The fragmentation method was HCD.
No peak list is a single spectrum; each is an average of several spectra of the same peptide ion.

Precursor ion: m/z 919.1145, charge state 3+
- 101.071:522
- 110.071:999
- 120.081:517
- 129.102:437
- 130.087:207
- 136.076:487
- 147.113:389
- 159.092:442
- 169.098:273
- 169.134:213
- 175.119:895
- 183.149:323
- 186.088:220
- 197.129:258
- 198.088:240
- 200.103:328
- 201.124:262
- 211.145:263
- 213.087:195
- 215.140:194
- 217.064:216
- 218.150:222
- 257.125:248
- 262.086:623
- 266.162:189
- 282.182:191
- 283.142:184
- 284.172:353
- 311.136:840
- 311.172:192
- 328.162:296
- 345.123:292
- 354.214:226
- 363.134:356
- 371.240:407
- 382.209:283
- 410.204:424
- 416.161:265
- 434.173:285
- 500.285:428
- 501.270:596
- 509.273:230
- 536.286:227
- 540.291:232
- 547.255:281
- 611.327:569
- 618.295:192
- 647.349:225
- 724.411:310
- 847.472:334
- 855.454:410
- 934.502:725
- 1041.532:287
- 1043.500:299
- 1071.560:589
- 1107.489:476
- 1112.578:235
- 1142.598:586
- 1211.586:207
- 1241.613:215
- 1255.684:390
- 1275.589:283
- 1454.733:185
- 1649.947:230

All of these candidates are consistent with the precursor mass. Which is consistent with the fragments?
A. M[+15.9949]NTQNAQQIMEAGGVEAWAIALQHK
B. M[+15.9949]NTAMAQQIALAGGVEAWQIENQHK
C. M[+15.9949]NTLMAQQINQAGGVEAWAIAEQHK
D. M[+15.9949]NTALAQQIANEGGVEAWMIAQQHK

Chosen: D (M[+15.9949]NTALAQQIANEGGVEAWMIAQQHK). b and y ion matches: 4 for A, 6 for B, 4 for C and 15 for D.

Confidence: firm, 99%
Annotation: 110.07: immonium H, 262.09: b2, 611.33: y5, 101.07: immonium Q, 159.09: immonium W, 129.10: y1-H2O, 855.45: y7, 147.11: y1, 363.13: b3, 284.17: y2, 724.41: y6, 328.16: AQQ internal, 345.12: b3-H2O, 1041.53: y8, 434.17: b4, 547.26: b5, 416.16: b4-H2O, 198.09: b2-CH4SO, 1112.58: y9, 540.29: y4, 1241.61: y10, 130.09: y1-NH3, 618.30: b6, 266.16: y2-H2O, 1454.73: y13